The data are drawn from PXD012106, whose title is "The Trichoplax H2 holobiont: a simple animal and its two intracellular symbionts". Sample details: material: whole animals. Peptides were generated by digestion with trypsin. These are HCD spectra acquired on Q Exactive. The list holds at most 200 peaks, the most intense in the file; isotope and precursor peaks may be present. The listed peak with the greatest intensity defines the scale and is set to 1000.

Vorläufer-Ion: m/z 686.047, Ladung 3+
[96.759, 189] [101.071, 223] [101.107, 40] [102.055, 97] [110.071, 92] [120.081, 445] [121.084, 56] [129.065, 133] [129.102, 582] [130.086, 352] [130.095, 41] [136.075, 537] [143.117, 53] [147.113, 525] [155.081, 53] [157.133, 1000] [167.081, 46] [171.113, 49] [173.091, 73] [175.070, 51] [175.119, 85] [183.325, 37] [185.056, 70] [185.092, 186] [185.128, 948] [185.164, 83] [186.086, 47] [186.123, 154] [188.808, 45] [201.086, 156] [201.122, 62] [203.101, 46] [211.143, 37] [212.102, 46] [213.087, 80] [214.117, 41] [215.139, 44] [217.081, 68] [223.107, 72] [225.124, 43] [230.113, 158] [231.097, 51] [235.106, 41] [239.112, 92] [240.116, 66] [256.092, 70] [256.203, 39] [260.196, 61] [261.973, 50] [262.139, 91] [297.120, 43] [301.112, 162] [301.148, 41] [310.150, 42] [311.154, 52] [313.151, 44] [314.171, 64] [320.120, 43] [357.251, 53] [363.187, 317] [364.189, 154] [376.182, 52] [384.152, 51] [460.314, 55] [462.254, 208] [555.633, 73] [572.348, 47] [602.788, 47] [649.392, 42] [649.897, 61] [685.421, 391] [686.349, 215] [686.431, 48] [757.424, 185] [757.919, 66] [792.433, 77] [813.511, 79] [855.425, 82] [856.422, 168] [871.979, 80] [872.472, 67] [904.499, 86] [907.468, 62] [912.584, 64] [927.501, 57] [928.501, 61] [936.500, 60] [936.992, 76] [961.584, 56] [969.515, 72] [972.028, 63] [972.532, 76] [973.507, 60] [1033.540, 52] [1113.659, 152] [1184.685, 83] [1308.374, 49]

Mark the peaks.
a2 at 157.133; b2 at 185.128; y1-18 at 129.102; y1 at 147.113; y1-17 at 130.086; imm. Q at 101.071; y14^2+ at 757.424; y10 at 1113.659; imm. E at 102.055; y11 at 1184.685; b8-17 at 855.425; y16^2+ at 871.979; y7 at 813.511; y18^2+ isotope at 972.532; y14^2+ isotope at 757.919; b3 at 314.171; y8 at 912.584; y18^2+ at 972.028; y12^2+ isotope at 649.897; y2 at 260.196; y17^2+ at 936.500; y17-18^2+ at 927.501; y4 at 460.314; PQS internal at 313.151; y12^2+ at 649.392; SNV internal at 301.148; imm. K at 101.107

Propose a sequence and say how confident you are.
1) LAETQTDLASNVKPQSLIK [near certain]
Likely interfering peptide: AGGDTIM(ox)FVVTDK/2 at m/z 685.34, with b2 at 129.065; b3 at 186.086; y2 at 262.139; b4 at 301.112; y3 at 363.187; y4 at 462.254